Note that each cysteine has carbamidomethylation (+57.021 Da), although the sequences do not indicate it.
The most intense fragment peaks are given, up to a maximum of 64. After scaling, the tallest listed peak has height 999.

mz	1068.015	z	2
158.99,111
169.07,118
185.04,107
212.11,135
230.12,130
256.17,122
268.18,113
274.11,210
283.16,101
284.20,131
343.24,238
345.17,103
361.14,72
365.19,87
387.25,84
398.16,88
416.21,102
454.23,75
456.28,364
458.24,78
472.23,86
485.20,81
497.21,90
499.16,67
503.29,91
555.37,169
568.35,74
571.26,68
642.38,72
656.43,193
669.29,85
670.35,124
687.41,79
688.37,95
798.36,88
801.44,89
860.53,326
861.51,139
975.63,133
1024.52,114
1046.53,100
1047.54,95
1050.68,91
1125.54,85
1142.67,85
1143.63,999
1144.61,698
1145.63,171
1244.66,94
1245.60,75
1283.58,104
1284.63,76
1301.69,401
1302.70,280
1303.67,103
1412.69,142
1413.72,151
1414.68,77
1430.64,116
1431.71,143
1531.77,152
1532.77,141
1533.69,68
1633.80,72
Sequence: AASADSTTEGTPADGFTVLSTK[Label:13C(6)15N(2)] (99%)
Matched intensity: 65%; Protein match: Core histone macro-H2A.1 (MACROH2A1, O75367); Organism: Homo sapiens; Neutral mass: 2134.015 Da; Residues the ladder does not order: A1-S3, A4-D5, G15-F16, T21-K22
Ion assignments: y11 (1143.63) | y11 isotope (1144.61) | y13 (1301.69) | y4 (456.28) | y8 (860.53) | y13 isotope (1302.70) | y3 (343.24) | y6 (656.43) | y5 (555.37) | y15 (1531.77) | y14-NH3 (1413.72) | y14-H2O (1412.69) | y15 isotope (1532.77) | y8 isotope (861.51) | b3-H2O (212.11) | y9 (975.63) | b3 (230.12) | y2 (256.17) | y14 (1430.64) | b5 (416.21) | b4-H2O (283.16) | y10 (1046.53) | y12 (1244.66) | b6 (503.29) | b5-H2O (398.16) | y11-H2O (1125.54) | b6-H2O (485.20) | b8-H2O (687.41) | y14-NH3 isotope (1414.68) | y12 isotope (1245.60) | y13-H2O²⁺ (642.38)

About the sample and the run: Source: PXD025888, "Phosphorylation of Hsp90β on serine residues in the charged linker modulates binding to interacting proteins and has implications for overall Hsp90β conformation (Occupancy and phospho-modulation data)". Taxonomy: Homo sapiens. Tandem mass spectra were obtained on Orbitrap Fusion. Low-resolution MS/MS; allow 0.5 m/z on fragment masses.